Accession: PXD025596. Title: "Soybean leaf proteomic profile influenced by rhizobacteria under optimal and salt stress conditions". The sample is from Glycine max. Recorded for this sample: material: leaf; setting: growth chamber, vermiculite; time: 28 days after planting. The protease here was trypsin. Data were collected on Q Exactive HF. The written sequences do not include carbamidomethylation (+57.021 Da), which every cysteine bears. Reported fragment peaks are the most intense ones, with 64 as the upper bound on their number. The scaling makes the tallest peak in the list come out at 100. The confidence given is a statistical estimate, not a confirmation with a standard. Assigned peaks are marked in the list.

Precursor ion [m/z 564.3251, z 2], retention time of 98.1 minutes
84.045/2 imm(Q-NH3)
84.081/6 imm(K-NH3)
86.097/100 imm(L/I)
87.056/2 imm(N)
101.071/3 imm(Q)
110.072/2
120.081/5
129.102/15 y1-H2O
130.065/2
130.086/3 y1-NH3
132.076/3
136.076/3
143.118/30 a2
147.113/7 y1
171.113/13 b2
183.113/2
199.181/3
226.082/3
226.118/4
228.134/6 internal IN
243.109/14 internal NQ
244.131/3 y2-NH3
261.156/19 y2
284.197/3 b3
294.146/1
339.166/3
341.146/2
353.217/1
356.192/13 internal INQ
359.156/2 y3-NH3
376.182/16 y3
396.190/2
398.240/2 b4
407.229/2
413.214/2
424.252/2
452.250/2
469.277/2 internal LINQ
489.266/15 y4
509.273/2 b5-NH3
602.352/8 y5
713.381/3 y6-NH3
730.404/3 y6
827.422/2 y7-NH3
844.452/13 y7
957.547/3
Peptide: GLINQIIDNK
Estimated confidence: near certain
Mods: none
Error: +0.9 ppm
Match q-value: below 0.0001
Order not shown by the fragments: G1-L2